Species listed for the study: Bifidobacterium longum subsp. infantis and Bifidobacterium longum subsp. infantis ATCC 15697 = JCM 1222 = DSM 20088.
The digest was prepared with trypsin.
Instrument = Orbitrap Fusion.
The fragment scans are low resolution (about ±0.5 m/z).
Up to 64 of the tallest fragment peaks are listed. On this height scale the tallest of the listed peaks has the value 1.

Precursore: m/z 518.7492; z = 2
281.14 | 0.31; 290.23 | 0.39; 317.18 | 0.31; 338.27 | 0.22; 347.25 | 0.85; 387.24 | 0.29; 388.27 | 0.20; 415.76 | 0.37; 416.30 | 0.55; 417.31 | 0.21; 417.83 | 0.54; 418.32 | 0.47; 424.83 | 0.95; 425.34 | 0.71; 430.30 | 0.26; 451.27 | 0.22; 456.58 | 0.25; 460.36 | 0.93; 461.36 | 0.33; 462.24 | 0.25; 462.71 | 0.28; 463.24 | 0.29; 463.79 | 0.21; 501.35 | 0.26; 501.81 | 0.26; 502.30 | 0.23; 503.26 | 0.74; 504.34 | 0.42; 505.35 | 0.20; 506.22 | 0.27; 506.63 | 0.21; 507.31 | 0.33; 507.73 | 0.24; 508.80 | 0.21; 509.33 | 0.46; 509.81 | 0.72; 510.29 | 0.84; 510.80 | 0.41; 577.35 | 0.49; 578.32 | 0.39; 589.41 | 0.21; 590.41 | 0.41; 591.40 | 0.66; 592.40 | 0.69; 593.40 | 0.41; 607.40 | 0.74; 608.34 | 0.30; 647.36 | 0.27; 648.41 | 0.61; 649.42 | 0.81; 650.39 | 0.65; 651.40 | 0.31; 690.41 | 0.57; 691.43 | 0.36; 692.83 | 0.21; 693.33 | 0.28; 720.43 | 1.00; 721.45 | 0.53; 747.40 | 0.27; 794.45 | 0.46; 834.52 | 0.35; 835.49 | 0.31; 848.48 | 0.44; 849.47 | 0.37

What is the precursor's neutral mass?
Multiplying (m/z − 1.00728) by 2 gives a neutral mass of 1035.484 Da.

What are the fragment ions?
290.23 is y2, 317.18 is b3, 347.25 is y3, 424.83 is y7²⁺, 430.30 is b4, 460.36 is y4, 461.36 is y4 iso1, 509.81 is precursor-H2O²⁺, 577.35 is b5, 607.40 is y5, 608.34 is y5 iso1, 690.41 is b6, 720.43 is y6, 721.45 is y6 iso1, 747.40 is b7, 848.48 is y7

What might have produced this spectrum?
GMQLM[Oxidation]IGDR (confidence 0.99)

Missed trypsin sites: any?
No missed sites.